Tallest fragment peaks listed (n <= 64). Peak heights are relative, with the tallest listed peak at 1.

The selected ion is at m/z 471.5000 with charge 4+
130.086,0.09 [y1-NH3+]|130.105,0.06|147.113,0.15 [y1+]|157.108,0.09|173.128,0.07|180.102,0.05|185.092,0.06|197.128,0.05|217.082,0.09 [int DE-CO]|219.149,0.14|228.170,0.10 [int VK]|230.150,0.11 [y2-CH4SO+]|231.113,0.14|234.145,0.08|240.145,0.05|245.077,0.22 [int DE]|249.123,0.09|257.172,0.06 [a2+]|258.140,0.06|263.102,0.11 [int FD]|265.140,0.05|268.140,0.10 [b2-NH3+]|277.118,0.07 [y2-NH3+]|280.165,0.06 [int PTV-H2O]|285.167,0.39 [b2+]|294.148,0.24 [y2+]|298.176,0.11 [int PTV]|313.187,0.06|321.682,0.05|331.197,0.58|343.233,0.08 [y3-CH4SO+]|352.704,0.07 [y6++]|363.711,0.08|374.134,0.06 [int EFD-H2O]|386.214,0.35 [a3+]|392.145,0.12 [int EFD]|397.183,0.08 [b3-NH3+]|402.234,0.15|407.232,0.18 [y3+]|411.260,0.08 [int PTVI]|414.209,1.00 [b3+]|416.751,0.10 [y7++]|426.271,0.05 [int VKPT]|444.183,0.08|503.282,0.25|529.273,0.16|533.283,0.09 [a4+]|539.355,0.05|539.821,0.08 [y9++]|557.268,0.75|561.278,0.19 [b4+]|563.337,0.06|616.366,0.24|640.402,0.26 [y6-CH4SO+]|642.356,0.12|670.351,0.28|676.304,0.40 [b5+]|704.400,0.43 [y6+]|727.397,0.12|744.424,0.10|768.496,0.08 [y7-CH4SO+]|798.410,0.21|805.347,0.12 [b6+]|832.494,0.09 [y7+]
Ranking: {"RQEFDEFVKPTVIM[+15.9949]K": "99%"}
Modified residues: oxidation on M14; Elemental formula: C85H135N21O25S; Calculated monoisotopic mass: 1881.9659 Da; Error: +2.7 ppm; Matched intensity: 57%; Bond coverage: 10 of 14; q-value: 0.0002; Protein: 2,3-bisphosphoglycerate-independent phosphoglycerate mutase (gpmI, A3DBQ2); Location: 226-240; Order not shown by the fragments: R1-Q2, F7-V8, P10-V12
Further peaks fit a co-eluting peptide: DRDGLIQITAPSK (3+), giving 234.145 [y2+]; 331.197 [y3+]; 402.234 [y4+]; 444.183 [b4+]; 503.282 [y5+]; 557.268 [b5+]; 616.366 [y6+]; 670.351 [b6+]; 744.424 [y7+]; 798.410 [b7+]

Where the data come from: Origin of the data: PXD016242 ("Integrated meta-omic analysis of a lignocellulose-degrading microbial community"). Protease: trypsin. The instrument was Q Exactive, and the fragmentation method was HCD.